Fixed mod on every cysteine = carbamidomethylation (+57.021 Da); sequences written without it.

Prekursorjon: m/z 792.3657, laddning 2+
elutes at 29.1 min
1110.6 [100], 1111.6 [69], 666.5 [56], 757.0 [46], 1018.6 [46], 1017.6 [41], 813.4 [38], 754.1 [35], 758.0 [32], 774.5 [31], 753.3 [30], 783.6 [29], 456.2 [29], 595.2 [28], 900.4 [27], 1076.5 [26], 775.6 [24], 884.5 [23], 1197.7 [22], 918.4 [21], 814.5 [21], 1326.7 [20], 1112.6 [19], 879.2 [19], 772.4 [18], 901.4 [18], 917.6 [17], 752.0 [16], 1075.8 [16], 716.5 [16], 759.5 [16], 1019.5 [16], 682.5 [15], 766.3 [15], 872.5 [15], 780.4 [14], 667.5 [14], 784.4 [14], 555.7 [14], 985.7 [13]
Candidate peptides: {"EQESPEAFADAYVK": "99%"}
Molecular formula: C70H102N16O26
Precursor mass error: +1.1 ppm
Backbone bonds with an ion: 7 of 13
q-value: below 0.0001
Neutral mass: 1582.717 Da
Peak identities:
mz,ion
456.2,b4-H2O
595.2,y5
666.5,y6
667.5,y6 isotope
682.5,b6-H2O
753.3,b7-H2O
783.6,precursor-H2O++
813.4,y7
814.5,y7 isotope
884.5,y8
900.4,b8-H2O
918.4,b8
1076.5,a10
1110.6,y10
1111.6,y10 isotope
1197.7,y11
1326.7,y12

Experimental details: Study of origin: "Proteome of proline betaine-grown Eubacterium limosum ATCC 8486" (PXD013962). Taxon: Eubacterium limosum. The study asks which enzymes let the human gut acetogen Eubacterium limosum demethylate proline betaine to N-methyl proline. Cells grown on defined medium with proline betaine were profiled by proteomics, and the proteomes were compared with lactate-grown cells to find the proline betaine:tetrahydrofolate methyltransferase system. Sample details: strain: ATCC 8486; material: cells; medium: defined medium with 50 mM proline betaine; treatment: growth substrate proline betaine. The protein sample was treated with trypsin for digestion. The instrument was Orbitrap Fusion. The fragment scans are low resolution (about ±0.5 m/z).